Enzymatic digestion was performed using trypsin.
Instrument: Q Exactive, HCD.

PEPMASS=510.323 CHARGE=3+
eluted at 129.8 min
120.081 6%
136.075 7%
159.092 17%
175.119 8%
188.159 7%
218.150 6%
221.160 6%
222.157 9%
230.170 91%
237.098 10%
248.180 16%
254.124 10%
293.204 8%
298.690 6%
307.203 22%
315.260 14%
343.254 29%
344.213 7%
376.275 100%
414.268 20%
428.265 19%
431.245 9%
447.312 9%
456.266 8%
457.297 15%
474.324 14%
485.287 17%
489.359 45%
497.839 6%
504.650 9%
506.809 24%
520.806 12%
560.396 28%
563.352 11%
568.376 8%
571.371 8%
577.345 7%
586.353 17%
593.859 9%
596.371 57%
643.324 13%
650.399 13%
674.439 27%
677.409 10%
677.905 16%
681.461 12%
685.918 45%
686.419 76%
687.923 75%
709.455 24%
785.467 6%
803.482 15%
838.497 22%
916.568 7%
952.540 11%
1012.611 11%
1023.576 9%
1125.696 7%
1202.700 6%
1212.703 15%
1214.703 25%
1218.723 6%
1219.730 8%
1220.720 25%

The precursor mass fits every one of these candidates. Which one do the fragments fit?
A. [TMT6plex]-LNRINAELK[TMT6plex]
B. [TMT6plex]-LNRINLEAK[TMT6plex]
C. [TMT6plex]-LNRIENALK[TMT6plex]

Chosen: C ([TMT6plex]-LNRIENALK[TMT6plex]). Matched b and y ions: 10 for A, 9 for B and 14 for C.

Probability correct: 0.99
Fragment matches: intact tag (230.170), b3-NH3++ (298.690), b3++ (307.203), a1 (315.260), b1 (343.254), y1 (376.275), b5++ (428.265), b2 (457.297), b6++ (485.287), y2 (489.359), precursor-NH3+++ (504.650), b7++ (520.806), y3 (560.396), b8++ (577.345), y8++ (593.859), b3-NH3 (596.371), y4 (674.439), b4-NH3 (709.455), y5-H2O (785.467), y5 (803.482), b5-NH3 (838.497), y6 (916.568), b6-NH3 (952.540), b7-NH3 (1023.576)